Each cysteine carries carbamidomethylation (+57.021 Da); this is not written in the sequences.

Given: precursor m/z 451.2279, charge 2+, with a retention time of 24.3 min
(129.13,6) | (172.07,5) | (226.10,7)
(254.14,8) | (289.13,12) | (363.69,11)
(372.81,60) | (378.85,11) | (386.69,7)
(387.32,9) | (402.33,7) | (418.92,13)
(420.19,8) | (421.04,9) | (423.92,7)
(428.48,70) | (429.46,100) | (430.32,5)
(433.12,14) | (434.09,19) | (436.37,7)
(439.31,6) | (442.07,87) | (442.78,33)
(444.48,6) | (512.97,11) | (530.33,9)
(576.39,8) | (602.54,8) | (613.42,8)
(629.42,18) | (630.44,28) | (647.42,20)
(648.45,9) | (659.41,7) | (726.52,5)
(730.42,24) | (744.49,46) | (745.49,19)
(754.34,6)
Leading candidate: [Carbamyl]-QAEQLNR [0.75]
Peak labels:
ion	m/z
b1	172.07
b2-NH3	226.10
y2	289.13
y3	402.33
prec-H2O²⁺	442.07
y4	530.33
b5	613.42
y5	659.41
y6	730.42

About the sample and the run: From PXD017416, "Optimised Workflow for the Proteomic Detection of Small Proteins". Species: Bacillus subtilis subsp. subtilis str. 168. Recorded for this sample: strain: 168 trp+; material: cells; extract: Lys-C digest; method: LTQ Orbitrap Elite, CID. Which fragmentation method? CID. MS2 resolution: low (0.5 m/z tolerance).